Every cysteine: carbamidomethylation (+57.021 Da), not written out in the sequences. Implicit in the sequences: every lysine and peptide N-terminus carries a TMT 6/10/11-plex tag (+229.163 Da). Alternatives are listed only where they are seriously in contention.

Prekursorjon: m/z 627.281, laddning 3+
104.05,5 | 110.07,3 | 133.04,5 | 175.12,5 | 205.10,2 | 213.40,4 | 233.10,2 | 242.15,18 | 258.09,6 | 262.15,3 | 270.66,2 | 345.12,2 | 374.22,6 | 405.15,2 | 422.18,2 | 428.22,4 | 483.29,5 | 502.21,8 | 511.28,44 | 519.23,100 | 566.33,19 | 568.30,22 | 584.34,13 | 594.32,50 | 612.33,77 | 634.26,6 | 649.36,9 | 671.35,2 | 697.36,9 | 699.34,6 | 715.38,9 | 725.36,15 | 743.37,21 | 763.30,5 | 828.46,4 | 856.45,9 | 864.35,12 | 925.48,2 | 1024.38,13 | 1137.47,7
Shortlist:
#1 GSHTMLCTEDPCSR - 0.99
Modified residues: only the fixed ones | Chemical formula: C71[13C]4H123N22[15N]O27S3 | Bond coverage: 12 of 13 | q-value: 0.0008 | Species: Homo sapiens
Matched peaks: 519.23 = y4+, 612.33 = b4+, 594.32 = b4-H2O+, 511.28 = b3+, 743.37 = b5+, 725.36 = b5-H2O+, 584.34 = a4+, 1024.38 = y8+, 864.35 = y7+, 856.45 = b6+, 715.38 = a5+, 502.21 = y4-NH3+, 1137.47 = y9+, 258.09 = internal-PC, 374.22 = b2+, 634.26 = y5+, 133.04 = Imm-C(cam), 104.05 = Imm-M, 483.29 = a3+, 763.30 = y6+, 175.12 = y1+, 828.46 = a6+, 110.07 = Imm-H, 262.15 = y2+, 205.10 = internal-TM-CO, 345.12 = internal-PCS, 405.15 = y3-NH3+, 233.10 = internal-TM, 422.18 = y3+

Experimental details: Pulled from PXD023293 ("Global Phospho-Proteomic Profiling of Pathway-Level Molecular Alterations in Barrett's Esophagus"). This sample is of Homo sapiens origin. The proteins had been digested by trypsin. The experiment used Q Exactive HF-X as its mass spectrometer. Charge deconvolution was applied to those fragments whose charge was readable.